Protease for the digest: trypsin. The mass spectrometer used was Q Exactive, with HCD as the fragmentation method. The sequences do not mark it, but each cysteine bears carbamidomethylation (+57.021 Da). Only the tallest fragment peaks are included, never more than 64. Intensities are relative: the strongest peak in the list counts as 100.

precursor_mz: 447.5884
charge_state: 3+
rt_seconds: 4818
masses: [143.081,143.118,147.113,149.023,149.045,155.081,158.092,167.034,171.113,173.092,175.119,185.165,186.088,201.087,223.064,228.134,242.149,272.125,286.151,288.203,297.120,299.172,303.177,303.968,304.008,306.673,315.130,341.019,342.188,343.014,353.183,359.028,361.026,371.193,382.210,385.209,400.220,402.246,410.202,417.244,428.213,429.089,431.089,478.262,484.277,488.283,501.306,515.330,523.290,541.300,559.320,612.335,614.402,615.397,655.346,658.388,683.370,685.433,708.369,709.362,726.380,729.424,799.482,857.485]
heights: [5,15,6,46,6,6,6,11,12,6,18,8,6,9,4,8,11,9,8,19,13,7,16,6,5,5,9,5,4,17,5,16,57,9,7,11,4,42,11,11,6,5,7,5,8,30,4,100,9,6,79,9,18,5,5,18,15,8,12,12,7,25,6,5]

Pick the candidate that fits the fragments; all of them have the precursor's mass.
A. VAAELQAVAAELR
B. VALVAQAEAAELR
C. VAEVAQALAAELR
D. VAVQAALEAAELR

VAAELQAVAAELR, listed as A.

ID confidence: very high
Assigned peaks: 143.12: a2, 158.09: y1-NH3, 171.11: b2, 175.12: y1, 242.15: b3, 272.13: AAE internal, 288.20: y2, 299.17: QAV internal, 353.18: b4-H2O, 371.19: b4, 385.21: AAEL internal, 400.22: y3-NH3, 417.24: y3, 484.28: b5, 488.28: y4, 559.32: y5, 612.34: b6, 658.39: y6, 683.37: b7, 729.42: y7, 857.49: y8